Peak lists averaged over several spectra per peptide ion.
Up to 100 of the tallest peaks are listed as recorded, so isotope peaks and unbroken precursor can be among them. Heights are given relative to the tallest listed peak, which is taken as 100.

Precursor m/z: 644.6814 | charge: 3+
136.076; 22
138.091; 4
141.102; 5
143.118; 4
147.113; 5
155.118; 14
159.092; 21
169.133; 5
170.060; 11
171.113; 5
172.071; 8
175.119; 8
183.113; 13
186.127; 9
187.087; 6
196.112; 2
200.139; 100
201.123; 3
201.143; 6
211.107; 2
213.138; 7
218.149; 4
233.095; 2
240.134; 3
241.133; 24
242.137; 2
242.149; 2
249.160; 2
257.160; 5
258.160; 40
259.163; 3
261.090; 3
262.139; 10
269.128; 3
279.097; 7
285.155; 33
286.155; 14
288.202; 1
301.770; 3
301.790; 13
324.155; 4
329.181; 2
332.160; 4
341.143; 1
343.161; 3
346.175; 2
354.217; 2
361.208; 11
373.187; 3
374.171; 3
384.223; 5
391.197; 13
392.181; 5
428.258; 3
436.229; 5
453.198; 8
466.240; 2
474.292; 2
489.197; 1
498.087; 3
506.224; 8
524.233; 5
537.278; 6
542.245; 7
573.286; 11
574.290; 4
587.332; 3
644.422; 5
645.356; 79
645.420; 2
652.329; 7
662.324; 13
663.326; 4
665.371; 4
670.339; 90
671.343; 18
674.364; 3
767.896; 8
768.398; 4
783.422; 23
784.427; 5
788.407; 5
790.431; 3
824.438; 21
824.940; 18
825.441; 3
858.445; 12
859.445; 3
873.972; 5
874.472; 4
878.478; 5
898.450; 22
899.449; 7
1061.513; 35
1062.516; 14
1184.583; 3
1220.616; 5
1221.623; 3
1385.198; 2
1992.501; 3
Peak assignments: 136.076 imm Y; 143.118 a2; 171.113 b2; 175.119 y1; 257.160 a3; 285.155 b3; 286.155 b3 13C; 466.240 y4; 537.278 y5; 665.371 y6; 767.896 y15++; 768.398 y15++ 13C; 824.438 y16++; 824.940 y16++ 13C; 825.441 y16++ 13C2; 878.478 y8
Best hit: VANLGSLGDQVNVKAGYAR
Assignment confidence: firm
Molecular formula: C83H138N26O27 | Calculated monoisotopic mass: 1931.0225 Da | Protein: Large ribosomal subunit protein bL9 (rplI, P0A7R1) | Residues: 9-27 | Taxon: Escherichia coli | Stretches of unproven order: V1-A2, G5-V11, N12-V13, G16-A18

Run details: The sample derives from Escherichia coli. Method used for fragmentation: HCD.